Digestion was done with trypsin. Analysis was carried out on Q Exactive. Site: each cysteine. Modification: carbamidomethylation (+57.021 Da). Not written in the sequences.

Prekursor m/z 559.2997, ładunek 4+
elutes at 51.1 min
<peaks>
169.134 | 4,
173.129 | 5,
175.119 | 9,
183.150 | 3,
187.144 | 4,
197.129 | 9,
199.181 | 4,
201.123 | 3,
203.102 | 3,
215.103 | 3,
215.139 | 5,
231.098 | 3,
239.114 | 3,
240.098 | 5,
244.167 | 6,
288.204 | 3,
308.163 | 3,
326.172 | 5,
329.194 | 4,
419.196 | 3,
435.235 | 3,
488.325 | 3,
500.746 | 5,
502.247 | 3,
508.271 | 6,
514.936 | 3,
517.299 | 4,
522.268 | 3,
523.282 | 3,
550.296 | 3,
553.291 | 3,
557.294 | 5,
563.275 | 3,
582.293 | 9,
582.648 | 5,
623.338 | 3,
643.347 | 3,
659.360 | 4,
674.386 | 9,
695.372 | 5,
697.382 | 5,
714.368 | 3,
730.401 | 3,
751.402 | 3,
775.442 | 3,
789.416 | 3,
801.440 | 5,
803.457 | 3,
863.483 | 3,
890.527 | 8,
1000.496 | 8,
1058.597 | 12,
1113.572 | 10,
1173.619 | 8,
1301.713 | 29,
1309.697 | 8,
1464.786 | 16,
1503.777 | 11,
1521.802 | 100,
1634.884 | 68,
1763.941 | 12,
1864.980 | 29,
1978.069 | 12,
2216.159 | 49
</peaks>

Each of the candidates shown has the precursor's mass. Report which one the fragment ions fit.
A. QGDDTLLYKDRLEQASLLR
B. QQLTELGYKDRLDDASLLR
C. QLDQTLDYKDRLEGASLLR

Select B (QQLTELGYKDRLDDASLLR).

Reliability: 99%
Peak identities: int SL-CO (173.129), y1 (175.119), int LT-CO (187.144), int LT-H2O (197.129), int SL (201.123), int TE-CO (203.102), int LT (215.139), int TE (231.098), b2-H2O (239.114), b2-NH3 (240.098), y2 (288.204), y4 (488.325), b5-H2O (582.293), y6 (674.386), b6-H2O (695.372), y7 (789.416), y9 (1058.597), y10 (1173.619), y11 (1301.713), y12 (1464.786), y13-H2O (1503.777), y13 (1521.802), y14 (1634.884), y15 (1763.941), y16 (1864.980), y17 (1978.069)